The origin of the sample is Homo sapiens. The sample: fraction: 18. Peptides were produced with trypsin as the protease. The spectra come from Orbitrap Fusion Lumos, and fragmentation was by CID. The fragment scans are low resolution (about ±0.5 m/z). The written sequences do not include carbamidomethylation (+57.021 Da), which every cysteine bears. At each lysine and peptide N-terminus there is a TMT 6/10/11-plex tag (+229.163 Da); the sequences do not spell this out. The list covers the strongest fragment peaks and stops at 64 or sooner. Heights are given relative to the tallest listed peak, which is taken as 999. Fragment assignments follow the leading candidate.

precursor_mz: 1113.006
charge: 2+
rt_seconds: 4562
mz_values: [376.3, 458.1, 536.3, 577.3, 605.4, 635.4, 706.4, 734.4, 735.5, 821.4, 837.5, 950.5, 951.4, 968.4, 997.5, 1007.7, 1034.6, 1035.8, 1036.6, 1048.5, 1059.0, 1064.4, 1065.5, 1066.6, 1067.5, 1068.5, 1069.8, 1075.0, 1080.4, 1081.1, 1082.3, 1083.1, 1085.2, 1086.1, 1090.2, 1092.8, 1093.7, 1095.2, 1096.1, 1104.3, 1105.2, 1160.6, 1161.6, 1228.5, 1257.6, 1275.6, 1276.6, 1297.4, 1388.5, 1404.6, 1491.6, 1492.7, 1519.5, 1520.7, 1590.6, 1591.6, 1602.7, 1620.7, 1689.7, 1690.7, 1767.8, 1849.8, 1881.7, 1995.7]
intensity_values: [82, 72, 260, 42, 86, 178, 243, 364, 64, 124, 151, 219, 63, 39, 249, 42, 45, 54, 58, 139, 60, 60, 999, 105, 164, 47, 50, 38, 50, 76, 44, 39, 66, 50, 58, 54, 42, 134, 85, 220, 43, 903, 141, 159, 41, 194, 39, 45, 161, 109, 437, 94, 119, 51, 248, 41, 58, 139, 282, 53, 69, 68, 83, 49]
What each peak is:
* 376.3 = y1 +K
* 536.3 = y2 +C
* 635.4 = y3 +V
* 706.4 = y4 +A
* 837.5 = y5 +M
* 997.5 = y6 +C
* 1160.6 = y7 +Y
* 1275.6 = y8 +D
* 1404.6 = y9 +E
* 1491.6 = y10 +S
* 1620.7 = y11 +E
* 1767.8 = y12 +F
* 1881.7 = y13 +N
* 458.1 = b2 +NN
* 605.4 = b3 +F
* 734.4 = b4 +E
* 821.4 = b5 +S
* 950.5 = b6 +E
* 1065.5 = b7 +D
* 1228.5 = b8 +Y
* 1388.5 = b9 +C
* 1519.5 = b10 +M
* 1590.6 = b11 +A
* 1689.7 = b12 +V
* 1849.8 = b13 +C
* 1257.6 = y8-H2O
* 1602.7 = y11-H2O
* 1048.5 = b7-NH3
* 577.3 = a3
* 1104.3 = parent-H2O++
* 735.5 = b4 iso1
* 951.4 = b6 iso1
* 1066.6 = b7 iso1
* 1161.6 = y7 iso1
* 1276.6 = y8 iso1
* 1492.7 = y10 iso1
* 1520.7 = b10 iso1
* 1591.6 = b11 iso1
* 1690.7 = b12 iso1
Call: NNFESEDYCMAVCK (secure, 99%)
Modified residues: only the fixed ones
Formula: C88[13C]8H147N21[15N]2O31S3
Calculated monoisotopic mass: 2224.0005 Da
Bonds covered: 13 of 13
Organism: Homo sapiens
Observed mass: 2223.997 Da